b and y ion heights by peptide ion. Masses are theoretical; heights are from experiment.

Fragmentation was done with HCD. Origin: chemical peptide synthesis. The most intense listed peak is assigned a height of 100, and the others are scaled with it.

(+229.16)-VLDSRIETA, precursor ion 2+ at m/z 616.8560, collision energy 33
191.103(10) (y2)
320.145(1) (y3)
329.239(19) (b1)
400.745(16) (b5(2+))
442.323(6) (b2)
457.287(3) (b6(2+))
521.808(27) (b7(2+))
557.350(100) (b3)
572.332(11) (b8(2+))
644.382(2) (b4)
676.362(80) (y6)
791.389(3) (y7)
904.473(8) (y8)

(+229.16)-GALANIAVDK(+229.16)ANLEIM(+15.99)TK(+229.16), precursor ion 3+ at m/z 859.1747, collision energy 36
287.192(33) (b1)
358.229(83) (b2)
376.276(100) (y1)
471.313(71) (b3)
477.323(48) (y2)
542.350(56) (b4)
624.359(11) (y3)
656.393(83) (b5)
706.437(35) (b10(2+))
737.443(9) (y4)
741.956(23) (b11(2+))
761.457(21) (y9(2+))
769.477(42) (b6)
798.977(48) (b12(2+))
818.971(3) (y10(2+))
840.514(39) (b7)
855.519(27) (b13(2+))
866.485(6) (y5)
868.505(3) (y11(2+))
904.024(3) (y12(2+))
920.041(48) (b14(2+))
939.582(17) (b8)
960.566(2) (y13(2+))
976.583(18) (b15(2+))
979.570(3) (y6)
1017.587(2) (y14(2+))
1050.100(2) (b16(2+))
1053.106(2) (y15(2+))
1054.609(42) (b9)
1093.612(3) (y7)
1109.648(2) (y16(2+))
1164.650(2) (y8)

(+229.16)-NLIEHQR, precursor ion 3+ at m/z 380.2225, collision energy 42
175.119(28) (y1)
220.622(4) (y3(2+))
303.178(15) (y2)
344.213(100) (b1)
440.236(15) (y3)
457.297(33) (b2)
569.279(11) (y4)
570.381(4) (b3)
682.363(1) (y5)

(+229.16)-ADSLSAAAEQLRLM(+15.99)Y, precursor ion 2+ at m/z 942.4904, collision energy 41
182.081(3) (y1)
301.207(32) (b1)
329.117(2) (y2)
416.234(100) (b2)
503.266(41) (b3)
616.350(20) (b4)
703.382(25) (b5)
721.894(16) (b12(2+))
774.419(28) (b6)
778.436(3) (b13(2+))
839.444(1) (y6)
845.457(28) (b7)
916.494(17) (b8)
1045.536(14) (b9)
1173.595(8) (b10)
1286.679(3) (b11)

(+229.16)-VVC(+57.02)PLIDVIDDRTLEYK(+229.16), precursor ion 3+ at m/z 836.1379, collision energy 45
329.239(100) (b1)
376.276(38) (y1)
428.307(53) (b2)
519.811(14) (y6(2+))
539.339(34) (y2)
577.324(11) (y7(2+))
588.338(53) (b3)
668.382(16) (y3)
685.390(3) (b4)
740.914(4) (y10(2+))
781.466(11) (y4)
798.474(18) (b5)
863.474(3) (b13(2+))
882.513(17) (y5)
911.559(3) (b6)
1026.586(14) (b7)
1038.615(7) (y6)
1125.654(2) (b8)
1153.641(6) (y7)
1353.765(4) (b10)
1480.821(3) (y10)
1595.848(2) (y11)

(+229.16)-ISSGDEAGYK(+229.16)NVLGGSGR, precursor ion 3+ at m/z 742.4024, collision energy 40
175.119(46) (y1)
232.140(12) (y2)
319.172(9) (y3)
343.254(73) (b1)
376.194(16) (y4)
430.286(32) (b2)
433.215(56) (y5)
517.318(14) (b3)
546.299(41) (y6)
558.838(12) (y9(2+))
574.340(12) (b4)
640.370(10) (y10(2+))
645.368(23) (y7)
668.880(18) (y11(2+))
689.367(100) (b5)
704.399(35) (y12(2+))
733.898(24) (b10(2+))
759.411(35) (y8)
768.920(57) (y13(2+))
790.920(53) (b11(2+))
818.409(48) (b6)
840.454(19) (b12(2+))
854.944(9) (y15(2+))
889.446(21) (b7)
896.996(8) (b13(2+))
898.460(14) (y16(2+))
925.507(6) (b14(2+))
941.976(47) (y17(2+))
946.468(27) (b8)
954.017(4) (b15(2+))
997.533(2) (b16(2+))
1026.044(20) (b17(2+))
1109.531(12) (b9)
1116.669(8) (y9)
1279.732(4) (y10)
1336.753(11) (y11)
1407.791(6) (y12)
1536.833(4) (y13)
1651.860(1) (y14)
1708.882(6) (y15)
1795.914(1) (y16)
1882.946(2) (y17)

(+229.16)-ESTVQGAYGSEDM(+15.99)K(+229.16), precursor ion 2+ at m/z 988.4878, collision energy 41
359.213(68) (b1)
376.276(43) (y1)
446.245(61) (b2)
523.311(11) (y2)
547.292(100) (b3)
638.338(2) (y3)
646.361(54) (b4)
774.419(43) (b5)
831.441(38) (b6)
902.478(30) (b7)
1065.541(10) (b8)
1122.563(5) (b9)
1209.595(3) (b10)
1453.664(2) (b12)

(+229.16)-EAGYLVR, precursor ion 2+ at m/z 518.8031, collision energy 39
175.119(97) (y1)
274.187(6) (y2)
359.213(21) (b1)
387.271(4) (y3)
430.250(11) (b2)
487.271(36) (b3)
550.335(3) (y4)
607.356(7) (y5)
650.335(100) (b4)
678.393(35) (y6)
763.419(68) (b5)
862.487(16) (b6)

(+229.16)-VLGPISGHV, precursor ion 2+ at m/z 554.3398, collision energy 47
255.145(31) (y2)
312.167(6) (y3)
329.239(67) (b1)
399.199(5) (y4)
442.323(40) (b2)
499.344(100) (b3)
596.397(5) (b4)
609.336(1) (y6)
709.481(13) (b5)
796.513(12) (b6)
853.534(8) (b7)

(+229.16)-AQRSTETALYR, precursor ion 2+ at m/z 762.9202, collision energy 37
175.119(100) (y1)
338.182(10) (y2)
502.272(11) (b7(2+))
537.791(36) (b8(2+))
585.367(10) (b3)
594.333(32) (b9(2+))
623.351(28) (y5)
675.864(26) (b10(2+))
902.489(18) (b6)
940.473(26) (y8)
1074.574(14) (b8)
1187.658(18) (b9)

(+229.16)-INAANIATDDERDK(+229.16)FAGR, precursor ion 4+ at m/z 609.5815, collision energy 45
175.119(30) (y1)
232.140(8) (y2)
303.178(10) (y3)
343.254(33) (b1)
360.215(6) (y7(3+))
403.230(20) (y8(3+))
404.256(18) (y5(2+))
441.572(5) (y9(3+))
450.246(10) (y4)
457.297(85) (b2)
461.769(12) (y6(2+))
528.334(100) (b3)
537.276(1) (y12(3+))
539.820(6) (y7(2+))
599.371(62) (b4)
604.341(21) (y8(2+))
661.854(10) (y9(2+))
698.357(2) (y17(3+))
713.414(71) (b5)
719.368(2) (y10(2+))
754.402(1) (b17(3+))
769.892(4) (y11(2+))
805.410(8) (y12(2+))
807.504(12) (y5)
826.498(4) (b6)
861.952(2) (y13(2+))
918.974(2) (y14(2+))
922.531(4) (y6)
954.492(2) (y15(2+))
990.011(1) (y16(2+))

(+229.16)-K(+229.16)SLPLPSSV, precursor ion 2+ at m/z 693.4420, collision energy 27
205.118(4) (y2)
292.150(2) (y3)
389.203(75) (y4)
442.802(4) (b4(2+))
499.344(100) (b5(2+))
502.287(2) (y5)
547.871(11) (b6(2+))
587.428(4) (b1)
591.387(37) (b7(2+))
599.340(20) (y6)
634.903(44) (b8(2+))
674.460(3) (b2)
787.544(31) (b3)
997.681(63) (b5)